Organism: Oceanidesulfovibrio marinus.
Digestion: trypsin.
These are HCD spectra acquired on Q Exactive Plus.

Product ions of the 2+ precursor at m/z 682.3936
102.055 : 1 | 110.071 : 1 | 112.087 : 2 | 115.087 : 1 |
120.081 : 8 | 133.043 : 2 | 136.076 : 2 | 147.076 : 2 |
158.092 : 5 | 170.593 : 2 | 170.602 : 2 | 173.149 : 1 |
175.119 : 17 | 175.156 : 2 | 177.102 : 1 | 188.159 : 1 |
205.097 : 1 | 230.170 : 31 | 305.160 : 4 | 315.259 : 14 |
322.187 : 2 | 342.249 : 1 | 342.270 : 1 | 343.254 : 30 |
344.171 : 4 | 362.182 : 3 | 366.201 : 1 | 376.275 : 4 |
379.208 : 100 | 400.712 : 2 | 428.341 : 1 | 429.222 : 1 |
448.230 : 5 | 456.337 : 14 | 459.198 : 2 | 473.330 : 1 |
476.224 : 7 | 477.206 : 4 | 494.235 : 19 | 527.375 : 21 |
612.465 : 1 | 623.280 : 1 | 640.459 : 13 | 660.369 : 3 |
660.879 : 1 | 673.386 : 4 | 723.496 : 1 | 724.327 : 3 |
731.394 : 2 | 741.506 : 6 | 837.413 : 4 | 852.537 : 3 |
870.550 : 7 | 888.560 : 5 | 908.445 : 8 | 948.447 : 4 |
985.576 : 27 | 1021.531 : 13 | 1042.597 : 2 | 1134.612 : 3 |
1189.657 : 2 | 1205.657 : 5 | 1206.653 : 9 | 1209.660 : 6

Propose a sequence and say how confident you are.
[TMT6plex]-ILAITEN[Deamidated]GFR
Certainty: confident

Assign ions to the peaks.
379.208,y3
230.170,tag ion
343.254,b1
985.576,b7
527.375,b3
494.235,y4
175.119,y1
315.259,a1
456.337,b2
1021.531,y9
640.459,b4
908.445,y8
120.081,F immonium
476.224,y4-18
870.550,b6
741.506,b5
158.092,y1-17
305.160,y2-17
477.206,y4-17
673.386,prec-18^2
837.413,y7
724.327,y6
852.537,b6-18
362.182,y3-17
1042.597,b8
112.087,R-17 immonium
322.187,y2
1189.657,b9
428.341,a2
612.465,a4
623.280,y5
102.055,E immonium
205.097,internal GF
177.102,internal GF-28
723.496,b5-18

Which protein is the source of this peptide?
C4-dicarboxylate ABC transporter substrate-binding protein (DQK91_02430, A0A6P1ZLW4), residues 142 to 151.

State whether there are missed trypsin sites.
No, none.

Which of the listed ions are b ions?
b1, b2, b3, b4, b5, b6, b7, b8 and b9.